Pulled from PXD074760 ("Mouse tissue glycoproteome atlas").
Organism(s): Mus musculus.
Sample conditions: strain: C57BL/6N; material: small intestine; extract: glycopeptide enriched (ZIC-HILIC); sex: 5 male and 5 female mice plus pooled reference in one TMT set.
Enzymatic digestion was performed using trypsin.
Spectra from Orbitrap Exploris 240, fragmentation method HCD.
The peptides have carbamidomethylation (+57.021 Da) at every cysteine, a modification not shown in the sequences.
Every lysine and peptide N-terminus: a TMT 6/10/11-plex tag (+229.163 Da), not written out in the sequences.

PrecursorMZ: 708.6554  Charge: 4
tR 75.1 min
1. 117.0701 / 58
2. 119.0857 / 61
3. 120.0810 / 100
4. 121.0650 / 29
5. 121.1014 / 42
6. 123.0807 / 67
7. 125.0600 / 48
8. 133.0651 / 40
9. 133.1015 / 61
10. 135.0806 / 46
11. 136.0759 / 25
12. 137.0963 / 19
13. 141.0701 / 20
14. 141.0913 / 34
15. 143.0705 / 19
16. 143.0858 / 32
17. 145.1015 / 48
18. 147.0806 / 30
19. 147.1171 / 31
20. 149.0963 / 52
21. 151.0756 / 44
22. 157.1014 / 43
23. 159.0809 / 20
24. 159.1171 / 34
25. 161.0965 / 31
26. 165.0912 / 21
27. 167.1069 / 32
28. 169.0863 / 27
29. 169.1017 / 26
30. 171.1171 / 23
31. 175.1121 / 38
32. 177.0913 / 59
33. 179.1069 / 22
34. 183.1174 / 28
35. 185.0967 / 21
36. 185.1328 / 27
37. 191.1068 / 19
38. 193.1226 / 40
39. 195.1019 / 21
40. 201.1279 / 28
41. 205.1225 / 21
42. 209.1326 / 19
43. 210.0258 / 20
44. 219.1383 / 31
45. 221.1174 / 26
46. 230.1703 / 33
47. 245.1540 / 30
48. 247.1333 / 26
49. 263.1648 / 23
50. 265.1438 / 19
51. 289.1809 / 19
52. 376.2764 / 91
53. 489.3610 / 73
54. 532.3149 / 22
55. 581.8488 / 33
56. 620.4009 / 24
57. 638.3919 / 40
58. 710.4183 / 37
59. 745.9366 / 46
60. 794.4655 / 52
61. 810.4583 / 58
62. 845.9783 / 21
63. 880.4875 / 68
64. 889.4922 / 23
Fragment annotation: 376.2764 -> y1 +K; 489.3610 -> y2 +I; 620.4009 -> y3 +M; 794.4655 -> y5 +SS; 532.3149 -> b8^2; 581.8488 -> b9^2 +V; 638.3919 -> b10^2 +L; 710.4183 -> b12^2 +SG; 745.9366 -> b13^2 +A; 810.4583 -> b14^2 +E; 845.9783 -> b15^2 +A; 889.4922 -> b16^2 +S; 880.4875 -> b16-18^2; 120.0810 -> imm. F; 230.1703 -> tag ion
Candidate peptides:
#1 RPSGHLVSVLSGAEASFLSSMIK: almost certain, 99%
Calculated mass: 2830.5781 Da
Precursor mass error: +5.1 ppm
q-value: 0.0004
Species: Mus musculus
Neutral mass: 2830.592 Da
Stretches of unproven order: R1-S8, S11-G12, F17-L18